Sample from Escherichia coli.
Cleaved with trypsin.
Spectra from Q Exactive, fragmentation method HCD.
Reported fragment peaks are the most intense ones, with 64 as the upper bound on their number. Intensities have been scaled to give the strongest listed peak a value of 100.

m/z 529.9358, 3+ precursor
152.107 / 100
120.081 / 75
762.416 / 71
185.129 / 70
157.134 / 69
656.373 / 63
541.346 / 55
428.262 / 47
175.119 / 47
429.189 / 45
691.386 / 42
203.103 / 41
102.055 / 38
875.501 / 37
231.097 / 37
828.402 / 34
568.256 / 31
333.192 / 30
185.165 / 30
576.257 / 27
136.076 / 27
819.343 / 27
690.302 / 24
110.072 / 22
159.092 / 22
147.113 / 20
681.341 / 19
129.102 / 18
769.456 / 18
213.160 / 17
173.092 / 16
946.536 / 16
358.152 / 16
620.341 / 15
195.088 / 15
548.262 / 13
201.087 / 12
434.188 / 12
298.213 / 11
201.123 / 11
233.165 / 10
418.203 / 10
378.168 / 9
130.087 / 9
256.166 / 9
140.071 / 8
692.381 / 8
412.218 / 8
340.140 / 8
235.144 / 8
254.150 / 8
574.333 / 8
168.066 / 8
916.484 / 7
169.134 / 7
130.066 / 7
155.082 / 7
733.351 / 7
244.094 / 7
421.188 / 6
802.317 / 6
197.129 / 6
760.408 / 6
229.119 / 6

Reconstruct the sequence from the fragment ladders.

The precursor at m/z 529.9358 with charge 3+ has a neutral mass of 1586.786 Da.

Reading from the C-terminal end, the y series starts at water plus a proton (19.018):
y1 175.119: +156.101 = R
y3 428.262: +253.143 = maybe P + R; order not shown
y4 541.346: +113.084 = L/I
y5 656.373: +115.027 = D
y6 769.456: +113.083 = L/I
MH+ - last y ion: 818.34 = an unread stretch

Reading the b ions from the N-terminus, with a proton (1.007) as the start:
b2 195.088: +194.081 = maybe G + H; order not shown
b3 358.152: +163.064 = Y
b4 429.189: +71.037 = A
b5 576.257: +147.068 = F
b6 690.302: +114.045 = N
b7 819.343: +129.041 = E

Result: {194.081}YAFNELDL{253.143}R, incomplete where a mass is shown. L stands for leucine or isoleucine, which have the same mass.

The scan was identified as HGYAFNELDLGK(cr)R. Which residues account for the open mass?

The gap of 194.081 is HG, calculated 194.080.
The gap of 253.143 is GK(cr), calculated 253.143.
Its calculated mass is 1586.784 Da, and the precursor gives 1586.786.

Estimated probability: 0.99
Identified fragments:
y1: 175.119
y3: 428.262
y4: 541.346
y5: 656.373
y6: 769.456
b2: 195.088
b3: 358.152
b4: 429.189
b5: 576.257
b6: 690.302
b7: 819.343
b3-H2O: 340.140
b7-NH3: 802.317
a5: 548.262
imm E: 102.055
imm H: 110.072
imm F: 120.081
imm Y: 136.076
Another precursor seems to contribute: TEFLFMDR/2 at m/z 529.75, with b2 231.097, b3 378.168, y3 421.188, y4 568.256, y5 681.341